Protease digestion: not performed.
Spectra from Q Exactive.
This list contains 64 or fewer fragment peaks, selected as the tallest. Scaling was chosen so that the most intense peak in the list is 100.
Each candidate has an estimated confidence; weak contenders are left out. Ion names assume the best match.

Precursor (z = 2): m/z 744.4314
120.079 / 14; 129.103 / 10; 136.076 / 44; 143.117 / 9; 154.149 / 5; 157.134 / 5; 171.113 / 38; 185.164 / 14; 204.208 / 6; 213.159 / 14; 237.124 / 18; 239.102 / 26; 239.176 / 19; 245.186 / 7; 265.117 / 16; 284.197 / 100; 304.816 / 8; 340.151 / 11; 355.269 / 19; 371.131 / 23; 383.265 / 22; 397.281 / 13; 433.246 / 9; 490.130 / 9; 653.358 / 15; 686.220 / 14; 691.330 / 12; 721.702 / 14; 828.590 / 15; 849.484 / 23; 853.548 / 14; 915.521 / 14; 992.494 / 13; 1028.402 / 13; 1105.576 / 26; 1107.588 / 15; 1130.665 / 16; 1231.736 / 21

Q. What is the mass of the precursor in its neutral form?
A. The m/z less the proton mass (1.00728), all multiplied by 2, is 1486.848 Da.

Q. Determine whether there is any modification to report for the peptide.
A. Negative.

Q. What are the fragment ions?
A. 239.102 is y2 +YG | 340.151 is y3 +T | 691.330 is y6 +HTL | 992.494 is y9 +STL | 1105.576 is y10 +L | 171.113 is b2 +VA | 284.197 is b3 +L | 383.265 is b4 +V | 1231.736 is b12-H2O | 143.117 is a2 | 355.269 is a4 | 185.164 is internal-LV-CO | 213.159 is internal-LV | 237.124 is internal-TY-CO | 265.117 is internal-TY | 397.281 is internal-ALVL | 136.076 is immonium Y

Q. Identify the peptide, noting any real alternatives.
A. VALVLSTLHTLTYG
Confidence: 90%

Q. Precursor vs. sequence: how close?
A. Computed m/z 744.4270, giving +5.9 ppm error.

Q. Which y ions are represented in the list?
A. y2, y3, y6, y9 and y10.